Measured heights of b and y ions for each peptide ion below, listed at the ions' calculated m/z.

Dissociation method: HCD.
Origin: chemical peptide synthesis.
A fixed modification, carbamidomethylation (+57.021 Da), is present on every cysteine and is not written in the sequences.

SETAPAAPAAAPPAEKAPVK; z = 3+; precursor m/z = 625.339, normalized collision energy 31
147.113 | 4 <y1+>
217.082 | 66 <b2+>
318.130 | 37 <b3+>
343.234 | 11 <y3+>
389.167 | 8 <b4+>
414.271 | 6 <y4+>
420.253 | 6 <y8++>
468.779 | 65 <y9++>
504.298 | 4 <y10++>
539.816 | 4 <y11++>
542.366 | 5 <y5+>
557.257 | 2 <b6+>
575.335 | 3 <y12++>
623.861 | 64 <y13++>
628.294 | 4 <b7+>
659.380 | 20 <y14++>
671.409 | 3 <y6+>
694.898 | 5 <y15++>
742.446 | 3 <y7+>
743.425 | 67 <y16++>
778.943 | 9 <y17++>
796.384 | 1 <b9+>
829.467 | 5 <y18++>
839.499 | 23 <y8+>
936.551 | 100 <y9+>
1007.588 | 19 <y10+>
1078.625 | 11 <y11+>
1149.663 | 5 <y12+>
1246.715 | 40 <y13+>
1317.753 | 3 <y14+>
1388.790 | 1 <y15+>

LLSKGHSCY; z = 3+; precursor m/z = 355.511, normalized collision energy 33
182.081 | 100 <y1+>
227.175 | 33 <b2+>
318.695 | 9 <b6++>
342.112 | 44 <y2+>
362.211 | 7 <b7++>
376.163 | 17 <y6++>
419.679 | 46 <y7++>
429.144 | 16 <y3+>
476.221 | 11 <y8++>
566.203 | 26 <y4+>
623.224 | 71 <y5+>
636.383 | 9 <b6+>
723.415 | 6 <b7+>
751.319 | 43 <y6+>
838.351 | 76 <y7+>

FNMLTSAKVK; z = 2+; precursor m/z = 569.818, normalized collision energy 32
147.113 | 15 <y1+>
246.181 | 8 <y2+>
262.119 | 100 <b2+>
374.276 | 7 <y3+>
393.159 | 25 <b3+>
439.262 | 5 <y8++>
445.313 | 6 <y4+>
496.284 | 11 <y9++>
506.243 | 2 <b4+>
532.345 | 19 <y5+>
607.291 | 1 <b5+>
633.393 | 73 <y6+>
746.477 | 47 <y7+>
877.518 | 47 <y8+>
991.560 | 12 <y9+>

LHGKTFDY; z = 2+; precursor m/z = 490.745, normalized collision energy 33
182.081 | 32 <y1+>
251.150 | 55 <b2+>
269.161 | 3 <b5++>
297.108 | 21 <y2+>
308.172 | 6 <b3+>
342.695 | 2 <b6++>
400.208 | 9 <b7++>
434.203 | 100 <y7++>
436.267 | 2 <b4+>
444.177 | 2 <y3+>
537.314 | 2 <b5+>
545.224 | 3 <y4+>
673.319 | 3 <y5+>
684.383 | 3 <b6+>
730.341 | 30 <y6+>
799.410 | 4 <b7+>
867.400 | 5 <y7+>

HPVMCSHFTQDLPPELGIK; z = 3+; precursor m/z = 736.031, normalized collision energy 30
147.113 | 17 <y1+>
235.119 | 29 <b2+>
260.197 | 3 <y2+>
317.218 | 14 <y3+>
334.187 | 2 <b3+>
377.229 | 4 <y7++>
425.178 | 21 <b7++>
430.302 | 17 <y4+>
498.713 | 11 <b8++>
549.236 | 4 <b9++>
656.398 | 14 <y6+>
670.779 | 33 <b11++>
712.291 | 10 <b6+>
727.321 | 14 <b12++>
747.901 | 2 <y13++>
753.451 | 100 <y7+>
775.848 | 3 <b13++>
849.349 | 4 <b7+>
866.535 | 14 <y8+>
936.953 | 9 <y16++>
981.562 | 16 <y9+>
986.487 | 10 <y17++>
1035.013 | 25 <y18++>
1109.620 | 4 <y10+>
1210.668 | 20 <y11+>
1357.736 | 7 <y12+>
1453.635 | 3 <b12+>